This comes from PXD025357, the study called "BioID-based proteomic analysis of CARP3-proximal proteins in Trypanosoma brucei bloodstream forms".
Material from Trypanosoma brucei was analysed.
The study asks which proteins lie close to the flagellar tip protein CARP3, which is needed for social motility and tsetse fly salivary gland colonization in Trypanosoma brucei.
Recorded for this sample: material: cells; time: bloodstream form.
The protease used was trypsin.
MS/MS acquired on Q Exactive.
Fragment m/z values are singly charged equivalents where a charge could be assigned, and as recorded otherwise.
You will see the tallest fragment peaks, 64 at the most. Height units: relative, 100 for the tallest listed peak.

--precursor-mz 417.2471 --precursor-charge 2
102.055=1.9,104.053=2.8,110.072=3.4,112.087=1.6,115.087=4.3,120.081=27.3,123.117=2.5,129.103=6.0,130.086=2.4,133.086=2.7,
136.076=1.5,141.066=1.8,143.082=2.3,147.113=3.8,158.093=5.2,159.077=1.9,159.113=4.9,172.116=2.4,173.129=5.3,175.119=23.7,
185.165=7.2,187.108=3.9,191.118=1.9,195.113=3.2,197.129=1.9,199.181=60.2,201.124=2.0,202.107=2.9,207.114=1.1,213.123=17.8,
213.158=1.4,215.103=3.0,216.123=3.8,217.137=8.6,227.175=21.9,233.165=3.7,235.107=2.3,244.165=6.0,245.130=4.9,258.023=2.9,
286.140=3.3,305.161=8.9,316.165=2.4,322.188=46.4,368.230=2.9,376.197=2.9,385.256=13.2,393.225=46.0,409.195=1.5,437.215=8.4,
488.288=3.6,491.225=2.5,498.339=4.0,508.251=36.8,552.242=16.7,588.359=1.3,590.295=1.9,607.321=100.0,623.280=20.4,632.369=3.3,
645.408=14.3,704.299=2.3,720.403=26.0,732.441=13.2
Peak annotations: y5 607.321; a2 199.181; y2 322.188; y3 393.225; y4 508.251; imm F 120.081; y6 720.403; y1 175.119; b2 227.175; y2-NH3 305.161; int. LV-CO 185.165; y1-NH3 158.093; int. VD-CO 187.108; int. VDA 286.140; int. VD 215.103; y3-NH3 376.197; y4-NH3 491.225; y5-NH3 590.295; imm R-NH3 112.087; int. LV 213.158
What it could be:
- LLVDAFR	secure, 99%
Formula: C39H64N10O10
Precursor mass error: -1.2 ppm
Intensity explained: 66%
Bond coverage: 6 of 6
Protein match: EF-hand domain-containing family member C2 (Tb05.26K5.190, Q57ZX1)
Protein positions: 557-563
Taxon: Trypanosoma brucei
Stretches of unproven order: none